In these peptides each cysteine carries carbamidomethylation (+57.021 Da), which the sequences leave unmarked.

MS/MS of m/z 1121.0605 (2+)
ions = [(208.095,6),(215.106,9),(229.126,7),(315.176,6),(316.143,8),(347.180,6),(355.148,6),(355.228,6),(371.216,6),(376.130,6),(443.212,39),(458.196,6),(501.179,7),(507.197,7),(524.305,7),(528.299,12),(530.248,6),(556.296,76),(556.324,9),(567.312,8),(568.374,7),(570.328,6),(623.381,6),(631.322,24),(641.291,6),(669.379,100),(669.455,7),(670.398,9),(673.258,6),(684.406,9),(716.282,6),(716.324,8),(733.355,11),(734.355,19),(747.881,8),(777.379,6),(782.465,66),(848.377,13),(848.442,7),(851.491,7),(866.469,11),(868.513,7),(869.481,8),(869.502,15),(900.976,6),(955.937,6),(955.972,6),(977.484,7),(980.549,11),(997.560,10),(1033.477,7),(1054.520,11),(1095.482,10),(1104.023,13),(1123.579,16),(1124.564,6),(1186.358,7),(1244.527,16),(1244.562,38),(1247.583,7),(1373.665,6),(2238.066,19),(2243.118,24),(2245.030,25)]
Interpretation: DVVEILLSQPNCELNQQNK
Reliability: 0.99
Modifications: only the fixed ones
Formula: C94H157N27O34S
Theoretical neutral mass: 2240.1107 Da
Precursor error: -1.9 ppm
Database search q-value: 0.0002
Residues whose order the peaks leave open: D1-V2, V3-E4, P10-N11, C12-L14, N15-K19
Peak annotations: y5 (631.322), y8 (1033.477), y10 (1244.562), b2 (215.106), b4 (443.212), b5 (556.296), b6 (669.379), b7 (782.465), b8 (869.502), b9 (997.560), y16-NH3 2+ (955.972), b8-H2O (851.491), b9-NH3 (980.549), a5 (528.299), internal-PNCE (501.179)

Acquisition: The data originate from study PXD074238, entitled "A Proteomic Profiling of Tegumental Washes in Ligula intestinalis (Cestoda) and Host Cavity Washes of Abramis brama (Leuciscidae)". Cleaved with trypsin. The instrument in this experiment was timsTOF Pro.